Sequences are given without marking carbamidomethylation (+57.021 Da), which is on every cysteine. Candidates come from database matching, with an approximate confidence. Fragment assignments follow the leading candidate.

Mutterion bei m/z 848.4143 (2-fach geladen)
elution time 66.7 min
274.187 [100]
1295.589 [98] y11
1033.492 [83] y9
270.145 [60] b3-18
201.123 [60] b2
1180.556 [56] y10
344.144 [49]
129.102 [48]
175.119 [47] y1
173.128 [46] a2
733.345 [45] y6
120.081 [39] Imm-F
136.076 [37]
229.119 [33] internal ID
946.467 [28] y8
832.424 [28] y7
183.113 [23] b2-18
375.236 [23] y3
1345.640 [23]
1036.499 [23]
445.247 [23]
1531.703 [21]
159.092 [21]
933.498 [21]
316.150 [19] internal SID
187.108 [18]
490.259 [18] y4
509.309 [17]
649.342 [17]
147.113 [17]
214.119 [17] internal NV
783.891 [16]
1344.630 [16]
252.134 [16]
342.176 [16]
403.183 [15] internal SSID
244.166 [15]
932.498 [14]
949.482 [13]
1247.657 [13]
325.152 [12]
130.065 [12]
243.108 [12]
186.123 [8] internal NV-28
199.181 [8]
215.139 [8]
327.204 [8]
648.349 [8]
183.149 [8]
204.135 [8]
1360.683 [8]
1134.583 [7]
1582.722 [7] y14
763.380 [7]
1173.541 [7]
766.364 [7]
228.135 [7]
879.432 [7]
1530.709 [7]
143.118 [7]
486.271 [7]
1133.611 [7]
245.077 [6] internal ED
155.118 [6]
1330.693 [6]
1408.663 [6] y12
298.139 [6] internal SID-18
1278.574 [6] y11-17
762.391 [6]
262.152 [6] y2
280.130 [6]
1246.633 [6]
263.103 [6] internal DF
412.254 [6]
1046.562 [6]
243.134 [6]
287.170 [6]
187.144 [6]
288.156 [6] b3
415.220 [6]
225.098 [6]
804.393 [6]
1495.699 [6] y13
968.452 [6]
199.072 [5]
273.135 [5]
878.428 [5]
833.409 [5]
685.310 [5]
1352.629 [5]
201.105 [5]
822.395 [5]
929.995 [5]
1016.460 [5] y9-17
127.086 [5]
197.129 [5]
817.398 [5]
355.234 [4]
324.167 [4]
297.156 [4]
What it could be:
#1 ISSIDFSNVNEDLSR [0.99]
Molecular formula: C71H114N20O28
Theoretical neutral mass: 1694.8111 Da
Intensity explained: 48%
Backbone bonds with an ion: 13 of 14
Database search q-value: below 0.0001
Protein's organism: Dreissena polymorpha
Precursor neutral mass: 1694.814 Da

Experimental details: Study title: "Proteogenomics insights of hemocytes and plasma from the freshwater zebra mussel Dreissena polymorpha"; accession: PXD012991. Taxonomy: Dreissena polymorpha. For digestion, trypsin was used. Analysis was carried out on Q Exactive.